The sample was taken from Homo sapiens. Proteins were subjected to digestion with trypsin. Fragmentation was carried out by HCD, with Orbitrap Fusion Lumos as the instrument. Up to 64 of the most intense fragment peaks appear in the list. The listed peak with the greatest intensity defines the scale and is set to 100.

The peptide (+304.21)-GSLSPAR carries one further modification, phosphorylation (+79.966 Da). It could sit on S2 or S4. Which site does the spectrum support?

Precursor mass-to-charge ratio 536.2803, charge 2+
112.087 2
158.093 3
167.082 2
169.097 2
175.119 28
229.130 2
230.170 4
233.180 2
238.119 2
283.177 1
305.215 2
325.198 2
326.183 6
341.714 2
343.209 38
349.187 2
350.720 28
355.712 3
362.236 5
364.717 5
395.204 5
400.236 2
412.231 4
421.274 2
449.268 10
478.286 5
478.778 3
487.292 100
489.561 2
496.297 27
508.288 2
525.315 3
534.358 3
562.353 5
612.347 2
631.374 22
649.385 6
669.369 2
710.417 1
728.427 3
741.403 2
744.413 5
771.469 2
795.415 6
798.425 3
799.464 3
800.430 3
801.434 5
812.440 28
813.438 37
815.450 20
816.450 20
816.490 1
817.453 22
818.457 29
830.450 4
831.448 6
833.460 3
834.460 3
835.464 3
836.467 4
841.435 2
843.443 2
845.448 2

S4 is the site: (+304.21)-GSLS(+79.97)PAR. When tested against b2 at 449.268 and b3 at 562.353, the placement at S4 holds and the placement at S2 does not.

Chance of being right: 99%
Fragment matches: imm R-NH3 at 112.087, y1-NH3 at 158.093, PA internal at 169.097, y1 at 175.119, y2-NH3 at 229.130, tag ion at 305.215, y3-H2O at 325.198, y3-NH3 at 326.183, y3 at 343.209, b1 at 362.236, y4-H3PO4 at 412.231, a2 at 421.274, b2 at 449.268, precursor-H3PO4^2 at 487.292, y5-H3PO4 at 525.315, a3 at 534.358, b3 at 562.353, y6-H3PO4 at 612.347, b4-H3PO4 at 631.374, b5-H3PO4 at 728.427, b6-H3PO4 at 799.464